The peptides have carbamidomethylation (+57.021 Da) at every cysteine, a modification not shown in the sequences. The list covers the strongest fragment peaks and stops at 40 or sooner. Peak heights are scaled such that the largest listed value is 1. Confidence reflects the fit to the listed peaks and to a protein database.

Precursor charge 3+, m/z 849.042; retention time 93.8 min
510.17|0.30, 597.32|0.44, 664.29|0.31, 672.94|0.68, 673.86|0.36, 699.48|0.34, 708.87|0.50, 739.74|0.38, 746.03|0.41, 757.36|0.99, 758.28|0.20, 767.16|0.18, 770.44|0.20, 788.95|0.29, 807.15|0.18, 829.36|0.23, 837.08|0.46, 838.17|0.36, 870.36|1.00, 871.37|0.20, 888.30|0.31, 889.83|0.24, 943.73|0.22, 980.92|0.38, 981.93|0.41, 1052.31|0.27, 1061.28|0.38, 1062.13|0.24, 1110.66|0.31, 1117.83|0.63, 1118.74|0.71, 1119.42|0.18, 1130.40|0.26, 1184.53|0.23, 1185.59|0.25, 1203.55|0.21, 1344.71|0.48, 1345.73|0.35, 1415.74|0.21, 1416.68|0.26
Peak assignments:
- y_7, 870.36
- y_6, 757.36
- y_11^2, 672.94
- y_19^2, 1117.83
- y_11, 1344.71
- y_5, 597.32
- y_19^3, 746.03
- y_18^2, 1061.28
- y_17^2, 980.92
- y_11+i, 1345.73
- y_15^2, 888.30
- y_4, 510.17
- b_13^2, 788.95
- b_9, 1130.40
- y_12, 1415.74
- y_6+i, 758.28
Ranked matches:
  YFNCGQTCVAPDYVLCSPHTR - 99%
Modified residues: only the fixed ones
Molecular formula: C109H161N31O34S3
Explained intensity: 50%
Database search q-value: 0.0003

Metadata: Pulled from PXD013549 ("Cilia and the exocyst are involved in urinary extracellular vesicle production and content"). The sample comes from Canis lupus familiaris. Recorded for this sample: strain: MDCK; material: extracellular vesicles from conditioned medium; medium: MEM with 5% exosome-depleted FBS; extract: ultracentrifugation pellet, tryptic digest. Cleaved with trypsin. Spectra from LTQ Orbitrap Elite. Fragment m/z values are accurate only to about 0.5.